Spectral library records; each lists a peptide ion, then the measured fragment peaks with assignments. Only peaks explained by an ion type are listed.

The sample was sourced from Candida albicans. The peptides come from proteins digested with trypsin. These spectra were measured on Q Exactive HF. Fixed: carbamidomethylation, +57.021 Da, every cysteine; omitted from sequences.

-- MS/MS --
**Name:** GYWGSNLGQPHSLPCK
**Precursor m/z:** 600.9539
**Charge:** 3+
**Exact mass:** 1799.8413
129.102   4352 "y1-18"
130.086   514 "y1-17"
136.076   3317 "imm Y"
147.113   957 "y1"
159.092   10000 "imm W"
171.113   299 "internal-LG"
193.097   5022 "a2"
200.139   356 "internal-NL-28"
202.082   513 "internal-SN"
221.092   1082 "b2"
228.134   565 "internal-NL"
235.119   539 "internal-PH"
244.108   593 "internal-WG"
258.090   614 "internal-PC"
259.103   741 "internal-GSN"
297.156   345 "internal-SNL-18"
307.144   505 "y2"
315.165   329 "internal-SNL"
371.189   363 "y6^2"
372.187   746 "internal-GSNL"
404.195   4352 "y3"
407.171   484 "b3"
419.714   1317 "y7^2"
435.236   455 "internal-PHSL"
512.254   871 "y9^2"
517.281   483 "y4"
527.593   630 "y14^3"
560.280   297 "y10-17^2"
568.796   975 "y10^2"
604.311   1272 "y5"
625.820   1079 "y11^2"
660.330   497 "y12-18^2"
669.335   1679 "y12^2"
688.844   474 "y13-18^2"
689.336   939 "y13-17^2"
697.845   3836 "y13^2"
741.372   566 "y6"
782.376   542 "y14-17^2"
790.883   1329 "y14^2"
838.422   6114 "y7"
949.455   371 "y8-17"
1023.502   2709 "y9"
1136.589   362 "y10"
Posterior probability: 0.99

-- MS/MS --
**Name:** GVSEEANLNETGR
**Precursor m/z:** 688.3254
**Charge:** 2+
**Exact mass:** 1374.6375
129.102   4417 "a2"
157.097   2480 "b2"
158.093   193 "y1-17"
175.119   544 "y1"
189.087   1653 "internal-SE-28"
199.071   879 "internal-SE-18"
201.087   270 "internal-EA"
217.082   3477 "internal-SE"
226.119   916 "b3-18"
228.134   344 "internal-NL"
232.140   1243 "y2"
241.082   250 "internal-EE-18"
244.129   1246 "b3"
259.093   384 "internal-EE"
328.113   610 "internal-SEE-18"
333.188   3191 "y3"
345.177   286 "a4"
346.124   2445 "internal-SEE"
355.161   1131 "b4-18"
373.171   420 "b4"
417.161   639 "internal-SEEA"
444.218   292 "y4-18"
462.230   1804 "y4"
474.219   357 "a5"
484.204   524 "b5-18"
502.215   321 "b5"
545.257   366 "a6"
555.241   550 "b6-18"
558.259   429 "y5-18"
559.247   464 "y5-17"
573.251   442 "b6"
576.273   7900 "y5"
601.275   464 "y11-18^2"
669.282   236 "b7-18"
670.266   268 "b7-17"
672.333   267 "y6-17"
679.317   1198 "prec-18^2"
783.352   248 "b8-17"
785.387   190 "y7-18"
786.375   833 "y7-17"
800.380   459 "b8"
803.400   7983 "y7"
856.429   353 "y8-18"
857.412   590 "y8-17"
874.436   10000 "y8"
985.462   673 "y9-18"
986.458   903 "y9-17"
1003.479   7407 "y9"
1114.514   225 "y10-18"
1115.505   483 "y10-17"
1132.523   2104 "y10"
1201.543   339 "b12"
1202.536   473 "y11-17"
1219.553   5620 "y11"
Posterior probability: 0.99

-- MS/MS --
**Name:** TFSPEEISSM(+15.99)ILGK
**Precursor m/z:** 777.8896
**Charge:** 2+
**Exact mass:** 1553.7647
120.081   3013 "imm F"
129.102   7944 "y1-18"
147.113   1608 "y1"
157.097   814 "internal-SP-28"
185.092   833 "internal-SP"
199.108   1322 "internal-PE-28"
204.134   3206 "y2"
221.128   7485 "a2"
227.102   2722 "internal-PE"
227.175   637 "internal-IL"
249.123   5732 "b2"
296.124   980 "internal-SPE-18"
314.135   1087 "internal-SPE"
317.218   2242 "y3"
336.155   1658 "b3"
356.146   2269 "internal-PEE"
415.201   574 "b4-18"
430.302   707 "y4"
435.189   652 "internal-ISSM(+15.99)"
443.177   1760 "internal-SPEE"
469.228   1105 "internal-PEEI"
544.239   699 "b5-18"
556.261   723 "internal-PEEIS"
578.316   1421 "y11-64^2"
601.311   1270 "y11-18^2"
610.315   10000 "y11^2"
644.825   781 "y12-18^2"
645.329   893 "y12-18^2 isotope"
653.831   3169 "y12^2"
664.369   1116 "y6"
687.404   555 "y7-64"
751.402   5889 "y7"
800.489   932 "y8-64"
864.487   2725 "y8"
929.530   1118 "y9-64"
993.526   3857 "y9"
1122.567   2281 "y10"
1155.625   1560 "y11-64"
1219.622   6118 "y11"
1242.658   941 "y12-64"
1306.655   3003 "y12"
Posterior probability: 0.99

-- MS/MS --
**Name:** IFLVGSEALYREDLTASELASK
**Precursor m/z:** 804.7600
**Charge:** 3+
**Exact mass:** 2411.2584
120.081   2048 "imm F"
129.102   464 "y1-18"
130.086   119 "y1-17"
136.075   128 "imm Y"
147.112   327 "y1"
185.164   898 "internal-LV-28"
213.159   385 "internal-LV"
216.134   202 "y2-18"
217.082   137 "internal-SE"
233.164   6295 "a2"
234.144   1088 "y2"
261.159   8470 "b2"
270.180   119 "internal-LVG"
287.171   110 "y3-18"
305.181   877 "y3"
330.165   123 "internal-DLT"
345.139   106 "internal-GSEA"
360.227   337 "internal-FLV"
374.243   3675 "b3"
401.202   119 "internal-SEAL"
417.249   176 "internal-FLVG"
418.265   708 "y4"
445.316   436 "a4"
473.311   344 "b4"
547.307   215 "y5"
634.339   450 "y6"
660.341   256 "y12^2"
705.376   405 "y7"
741.873   574 "y13^2"
798.416   386 "y14^2"
806.424   516 "y8"
833.934   996 "y15^2"
898.454   557 "y16^2"
919.506   523 "y9"
941.970   1519 "y17^2"
961.476   520 "y18-18^2"
970.481   10000 "y18^2"
1011.010   347 "y19-18^2"
1020.015   6652 "y19^2"
1034.539   191 "y10"
1067.553   331 "y20-18^2"
1076.557   6959 "y20^2"
1150.091   1289 "y21^2"
1163.573   182 "y11"
1847.939   109 "b17-18"
Posterior probability: 0.99

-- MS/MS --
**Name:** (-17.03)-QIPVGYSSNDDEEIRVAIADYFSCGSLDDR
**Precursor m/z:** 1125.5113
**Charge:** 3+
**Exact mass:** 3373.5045
136.076   927 "imm Y"
175.119   1908 "y1"
197.129   1804 "a2"
221.093   336 "internal-GY"
254.150   3217 "internal-PVG"
290.145   2416 "y2"
322.175   2159 "b3"
393.250   1191 "a4"
405.172   593 "y3"
417.212   1121 "internal-PVGY"
421.243   1991 "b4"
478.266   5078 "b5"
504.246   1232 "internal-PVGYS"
613.334   1102 "a6"
641.327   980 "b6"
662.310   1712 "y6"
822.340   1116 "y7"
909.372   2774 "y8"
922.932   1635 "y16^2"
979.470   1316 "y17^2"
1043.996   877 "y18^2"
1050.801   5797 "y28^3"
1056.432   3243 "y9"
1108.516   1739 "y19^2"
1166.039   833 "y20^2"
1219.503   2977 "y10"
1315.073   938 "y23-18^2"
1324.077   2053 "y23^2"
1334.527   1235 "y11"
1359.090   1219 "y24-17^2"
1367.595   10000 "y24^2"
1405.566   1937 "y12"
1440.623   641 "y25-17^2"
1449.136   970 "y25^2"
1468.625   699 "y26-18^2"
1477.636   4642 "y26^2"
1518.660   1230 "y13"
Posterior probability: 0.99

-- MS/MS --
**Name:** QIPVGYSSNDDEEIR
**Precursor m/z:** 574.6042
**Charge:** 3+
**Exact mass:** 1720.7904
136.075   7451 "imm Y"
147.076   900 "internal-SS-28"
157.060   801 "internal-SS-18"
158.092   532 "y1-17"
169.133   5928 "internal-PV-28"
175.071   1054 "internal-SS"
175.119   4661 "y1"
197.128   7690 "internal-PV"
202.082   1790 "internal-SN"
214.154   10000 "a2"
224.139   2798 "b2-18"
225.123   1135 "b2-17"
230.077   712 "internal-ND"
231.060   529 "internal-DD"
242.149   4331 "b2"
254.149   3960 "internal-PVG"
271.175   1149 "y2-17"
288.202   5757 "y2"
290.113   543 "internal-GYS-18"
308.124   597 "internal-GYS"
322.175   717 "b3-17"
399.234   896 "y3-18"
404.140   535 "internal-SSND"
417.212   3042 "internal-PVGY"
417.244   5112 "y3"
420.260   1165 "b4-18"
445.695   605 "y7^2"
477.281   2374 "b5-18"
478.262   1251 "b5-17"
495.292   3169 "b5"
528.277   1729 "y4-18"
546.287   7202 "y4"
630.358   630 "a6"
640.344   1079 "b6-18"
643.301   530 "y5-18"
658.354   2610 "b6"
661.313   7769 "y5"
727.375   765 "b7-18"
732.318   730 "y13-17^2"
740.830   1277 "y13^2"
745.387   656 "b7"
758.332   676 "y6-18"
776.339   8672 "y6"
873.356   2649 "y7-17"
890.382   6221 "y7"
959.403   536 "y8-18"
960.388   2290 "y8-17"
977.414   3723 "y8"
1046.435   591 "y9-18"
1047.421   1630 "y9-17"
1064.444   2866 "y9"
1267.505   609 "y11-17"
1284.528   2140 "y11"
Posterior probability: 0.99